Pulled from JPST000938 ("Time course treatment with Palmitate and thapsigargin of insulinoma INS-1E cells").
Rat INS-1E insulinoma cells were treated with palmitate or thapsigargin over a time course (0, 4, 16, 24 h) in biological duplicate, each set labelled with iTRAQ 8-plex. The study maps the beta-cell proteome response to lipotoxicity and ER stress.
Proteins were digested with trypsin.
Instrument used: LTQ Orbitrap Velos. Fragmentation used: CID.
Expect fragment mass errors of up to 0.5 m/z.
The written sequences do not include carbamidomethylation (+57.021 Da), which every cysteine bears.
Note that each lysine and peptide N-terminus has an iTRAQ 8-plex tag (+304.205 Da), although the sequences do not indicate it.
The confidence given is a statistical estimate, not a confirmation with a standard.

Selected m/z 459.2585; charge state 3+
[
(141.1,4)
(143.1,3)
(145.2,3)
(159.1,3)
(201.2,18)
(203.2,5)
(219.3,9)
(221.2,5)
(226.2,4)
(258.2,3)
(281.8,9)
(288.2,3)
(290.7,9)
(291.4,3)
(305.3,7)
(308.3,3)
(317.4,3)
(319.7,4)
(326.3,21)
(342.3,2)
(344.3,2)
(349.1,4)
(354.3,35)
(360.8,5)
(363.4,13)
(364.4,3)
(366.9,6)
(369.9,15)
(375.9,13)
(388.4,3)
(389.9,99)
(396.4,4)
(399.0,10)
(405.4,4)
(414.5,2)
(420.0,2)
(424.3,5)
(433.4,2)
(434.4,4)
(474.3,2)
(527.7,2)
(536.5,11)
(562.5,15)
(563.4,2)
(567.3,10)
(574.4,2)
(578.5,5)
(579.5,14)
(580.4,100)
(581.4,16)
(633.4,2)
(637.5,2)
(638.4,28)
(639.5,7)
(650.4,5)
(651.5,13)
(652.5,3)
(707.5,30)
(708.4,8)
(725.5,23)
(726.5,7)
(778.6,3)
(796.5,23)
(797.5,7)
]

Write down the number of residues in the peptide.
Residues: 7.

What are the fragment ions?
580.4,y(2)
290.7,y(2)++
651.5,y(3)
326.3,y(3)++
369.9,y(4)++
405.4,y(5)++
567.3,b(2)
638.4,b(3)
725.5,b(4)
363.4,b(4)++
796.5,b(5)
399.0,b(5)++
433.4,y(1)-H2O
434.4,y(1)-NH3
562.5,y(2)-H2O
633.4,y(3)-H2O
707.5,b(4)-H2O
354.3,b(4)-H2O++
389.9,b(5)-H2O++
424.3,a(1)
581.4,y(2) M+1
639.5,b(3) M+1
652.5,y(3) M+1
708.4,b(4)-H2O M+1
726.5,b(4) M+1
797.5,b(5) M+1

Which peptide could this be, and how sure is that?
FDASAEK (prob. 98%)